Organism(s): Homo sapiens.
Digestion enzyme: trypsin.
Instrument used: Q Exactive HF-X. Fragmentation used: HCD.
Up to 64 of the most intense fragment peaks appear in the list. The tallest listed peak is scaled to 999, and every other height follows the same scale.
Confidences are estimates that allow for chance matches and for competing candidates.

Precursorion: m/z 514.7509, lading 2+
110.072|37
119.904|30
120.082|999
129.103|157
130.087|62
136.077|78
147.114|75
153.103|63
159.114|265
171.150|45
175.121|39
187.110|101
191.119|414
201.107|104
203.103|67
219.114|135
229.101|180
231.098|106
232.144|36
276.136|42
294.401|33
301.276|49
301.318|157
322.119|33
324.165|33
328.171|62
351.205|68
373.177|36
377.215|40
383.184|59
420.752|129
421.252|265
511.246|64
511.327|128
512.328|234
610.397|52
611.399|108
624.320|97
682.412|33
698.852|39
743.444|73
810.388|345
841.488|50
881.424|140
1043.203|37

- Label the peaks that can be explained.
  147.114 y1 +K | 351.205 y3 +GF | 624.320 y5 +IC[+57.0215] | 810.388 y7 +GE | 881.424 y8 +A | 219.114 b2 +FA | 276.136 b3 +G | 129.103 y1-H2O | 130.087 y1-NH3 | 191.119 a2 | 120.082 F immonium

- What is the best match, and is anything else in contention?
  FAGEIC[+57.0215]GFK, probability 99%

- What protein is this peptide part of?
  Isoform 2 of Calsyntenin-1 (CLSTN1, O94985-2), residues 70 to 78.